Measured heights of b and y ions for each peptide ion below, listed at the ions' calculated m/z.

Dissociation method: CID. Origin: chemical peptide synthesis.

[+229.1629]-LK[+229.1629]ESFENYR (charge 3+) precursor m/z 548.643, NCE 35
175.119	61	y1
338.182	76	y2
343.254	45	b1
350.760	91	b2^2+
415.281	257	b3^2+
452.225	212	y3
458.797	182	b4^2+
532.331	227	b5^2+
581.268	30	y4
596.853	409	b6^2+
651.338	272	y8^2+
653.874	999	b7^2+
728.336	76	y5
735.406	394	b8^2+
815.368	151	y6
944.411	45	y7

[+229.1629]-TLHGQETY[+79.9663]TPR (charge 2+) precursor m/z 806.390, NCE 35
272.172	40	y2
331.218	80	b1
359.152	20	y5^2+
373.219	90	y3
383.724	30	b5^2+
444.302	130	b2
448.245	80	b6^2+
487.703	20	y7^2+
498.769	20	b7^2+
516.213	20	y8^2+
581.361	140	b3
584.743	50	y9^2+
616.249	40	y4
620.284	40	b8^2+
638.382	70	b4
641.285	80	y10^2+
670.808	20	b9^2+
717.297	220	y5
719.334	60	b10^2+
766.441	999	b5
846.339	20	y6
895.484	160	b6
974.398	30	y7
996.531	30	b7
1031.419	200	y8
1168.478	150	y9
1239.561	40	b8
1281.562	60	y10
1340.609	80	b9
1437.661	70	b10

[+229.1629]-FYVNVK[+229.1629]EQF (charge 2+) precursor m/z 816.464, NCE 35
377.239	310	b1
540.302	440	b2
605.373	430	b6^2+
639.370	320	b3
669.895	909	b7^2+
733.924	999	b8^2+
753.413	320	b4
780.445	390	y4
852.482	220	b5
879.514	150	y5
993.557	579	y6
1092.625	400	y7
1209.740	40	b6
1255.688	539	y8
1338.782	30	b7

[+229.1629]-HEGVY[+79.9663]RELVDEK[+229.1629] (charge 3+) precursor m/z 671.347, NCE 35
248.639	20	b2^2+
367.229	130	b1
376.276	140	y1
448.199	10	b5^2+
496.272	250	b2
505.318	669	y2
526.250	110	b6^2+
553.293	30	b3
559.324	30	y7^2+
590.771	250	b7^2+
620.345	340	y3
647.313	420	b8^2+
652.362	50	b4
680.839	20	y8^2+
696.847	180	b9^2+
719.414	250	y4
730.373	50	y9^2+
754.361	999	b10^2+
758.884	559	y10^2+
818.882	160	b11^2+
823.405	50	y11^2+
832.498	90	y5
895.391	60	b5
961.540	50	y6
1180.535	10	b7

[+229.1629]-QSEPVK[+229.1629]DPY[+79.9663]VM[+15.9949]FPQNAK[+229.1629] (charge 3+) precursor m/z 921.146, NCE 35
358.229	20	b1
376.276	30	y1
445.261	20	b2
447.313	10	y2
561.356	20	y3
564.345	60	b6^2+
574.303	70	b3
621.858	999	b7^2+
670.385	10	b8^2+
760.365	20	y10^2+
770.425	30	b5
786.467	130	y5
791.900	30	b9^2+
841.434	50	b10^2+
933.536	40	y6
988.486	70	b12^2+
996.507	20	y12^2+
1046.041	10	y13^2+
1080.571	20	y7
1094.568	60	y14^2+
1127.682	10	b6
1158.063	20	b15^2+
1179.639	10	y8
1193.581	20	b16^2+
1202.605	30	y16^2+
1242.709	80	b7
1422.669	20	y9
1519.722	210	y10

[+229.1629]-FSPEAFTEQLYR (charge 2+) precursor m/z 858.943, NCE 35
338.182	30	y2
377.239	400	b1
405.211	10	y6^2+
451.266	40	y3
464.271	519	b2
514.264	10	y8^2+
561.323	90	b3
579.325	410	y4
690.366	529	b4
708.367	70	y5
761.403	310	b5
809.415	180	y6
908.472	280	b6
956.484	160	y7
1009.519	150	b7
1027.521	460	y8
1138.562	370	b8
1156.563	80	y9
1253.616	999	y10
1266.620	170	b9
1340.648	729	y11
1379.704	160	b10
1542.768	160	b11

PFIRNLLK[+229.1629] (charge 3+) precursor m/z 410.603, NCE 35
245.128	130	b2
257.660	20	b4^2+
314.682	20	b5^2+
358.213	160	b3
371.224	370	b6^2+
376.276	509	y1
427.766	120	b7^2+
436.798	130	y5^2+
489.360	150	y2
493.340	999	y6^2+
514.314	30	b4
566.874	809	y7^2+
628.357	10	b5
741.441	60	b6